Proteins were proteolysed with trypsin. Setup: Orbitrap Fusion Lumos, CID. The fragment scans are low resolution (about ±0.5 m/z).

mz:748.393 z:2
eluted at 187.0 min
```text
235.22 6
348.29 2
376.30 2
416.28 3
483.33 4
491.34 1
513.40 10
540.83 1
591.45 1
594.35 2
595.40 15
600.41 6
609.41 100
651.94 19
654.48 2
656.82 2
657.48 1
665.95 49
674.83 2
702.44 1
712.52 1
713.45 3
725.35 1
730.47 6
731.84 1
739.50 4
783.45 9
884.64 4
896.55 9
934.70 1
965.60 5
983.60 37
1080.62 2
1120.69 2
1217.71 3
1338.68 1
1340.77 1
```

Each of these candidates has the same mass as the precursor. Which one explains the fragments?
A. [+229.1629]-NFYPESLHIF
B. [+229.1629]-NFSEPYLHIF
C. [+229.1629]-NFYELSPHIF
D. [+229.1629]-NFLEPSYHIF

Candidate C, [+229.1629]-NFYELSPHIF.

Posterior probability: 99%
Peak identities:
* 416.28 = y3
* 513.40 = y4
* 600.41 = y5
* 713.45 = y6
* 491.34 = b2
* 654.48 = b3
* 783.45 = b4
* 896.55 = b5
* 983.60 = b6
* 1080.62 = b7
* 1217.71 = b8
* 609.41 = b8(2+)
* 665.95 = b9(2+)
* 348.29 = y6-H2O(2+)
* 965.60 = b6-H2O
* 739.50 = prec-H2O(2+)